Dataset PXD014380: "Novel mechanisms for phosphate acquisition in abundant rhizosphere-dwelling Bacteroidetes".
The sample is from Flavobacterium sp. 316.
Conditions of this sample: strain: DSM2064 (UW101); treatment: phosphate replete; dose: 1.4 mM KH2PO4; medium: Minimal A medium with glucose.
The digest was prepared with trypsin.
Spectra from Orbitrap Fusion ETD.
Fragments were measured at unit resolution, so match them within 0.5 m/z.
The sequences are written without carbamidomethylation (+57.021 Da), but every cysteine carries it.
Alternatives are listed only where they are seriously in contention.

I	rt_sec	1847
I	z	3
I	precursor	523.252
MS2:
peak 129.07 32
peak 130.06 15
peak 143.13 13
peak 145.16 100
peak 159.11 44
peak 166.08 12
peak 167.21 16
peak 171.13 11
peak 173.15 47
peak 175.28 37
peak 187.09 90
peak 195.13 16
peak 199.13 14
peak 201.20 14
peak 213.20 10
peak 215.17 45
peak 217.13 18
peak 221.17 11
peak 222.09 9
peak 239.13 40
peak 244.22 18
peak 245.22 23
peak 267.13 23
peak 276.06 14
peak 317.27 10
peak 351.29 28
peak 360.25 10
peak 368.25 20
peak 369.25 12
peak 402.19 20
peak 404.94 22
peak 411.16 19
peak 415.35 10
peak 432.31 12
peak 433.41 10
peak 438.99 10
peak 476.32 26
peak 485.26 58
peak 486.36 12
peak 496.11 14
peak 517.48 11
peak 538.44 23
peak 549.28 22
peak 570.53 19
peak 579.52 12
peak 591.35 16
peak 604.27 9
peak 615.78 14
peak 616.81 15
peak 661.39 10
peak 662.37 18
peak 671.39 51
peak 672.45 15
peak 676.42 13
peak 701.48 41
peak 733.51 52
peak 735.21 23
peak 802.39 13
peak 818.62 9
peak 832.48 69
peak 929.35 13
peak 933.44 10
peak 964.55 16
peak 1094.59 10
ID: TATHEVGHWM[Oxidation]NLR - 0.99
Modifications: oxidation on M10
Explained intensity: 29%
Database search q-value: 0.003
Observed mass: 1566.734 Da
Residues whose order the peaks leave open: T3-H4, E5-V6, G7-H8, N11-L12
Annotation:
145.16  a2+
733.51  y12++
173.15  b2+
159.11  imm(W)
175.28  y1+
735.21  y5+
549.28  y4+
368.25  y5++
402.19  y3+
411.16  b4+
929.35  y7+
579.52  y9++
517.48  parent-H2O+++